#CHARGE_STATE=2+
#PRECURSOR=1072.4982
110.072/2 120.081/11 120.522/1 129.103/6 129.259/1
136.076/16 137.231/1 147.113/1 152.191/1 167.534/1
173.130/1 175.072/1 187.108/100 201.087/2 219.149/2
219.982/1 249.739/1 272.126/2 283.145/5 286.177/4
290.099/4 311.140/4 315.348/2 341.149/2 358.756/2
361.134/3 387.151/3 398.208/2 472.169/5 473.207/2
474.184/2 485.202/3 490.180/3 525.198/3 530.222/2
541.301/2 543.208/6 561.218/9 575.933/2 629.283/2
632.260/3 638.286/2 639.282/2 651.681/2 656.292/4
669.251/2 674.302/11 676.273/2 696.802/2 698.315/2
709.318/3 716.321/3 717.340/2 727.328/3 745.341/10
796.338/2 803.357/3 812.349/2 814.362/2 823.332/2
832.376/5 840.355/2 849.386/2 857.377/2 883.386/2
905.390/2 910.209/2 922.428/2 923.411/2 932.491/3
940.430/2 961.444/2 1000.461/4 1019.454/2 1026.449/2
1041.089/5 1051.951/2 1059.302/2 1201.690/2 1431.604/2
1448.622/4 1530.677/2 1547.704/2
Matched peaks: none
Best hit: no peptide assigned
Neutral mass: 2142.982 Da

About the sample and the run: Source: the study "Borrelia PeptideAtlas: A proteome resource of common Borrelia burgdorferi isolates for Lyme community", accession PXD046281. Species sampled: Borreliella burgdorferi. Sample conditions: run type: fraction series; strain: B31-5A4; extract: total proteome, high pH reversed-phase fractionation; fraction: fraction 13.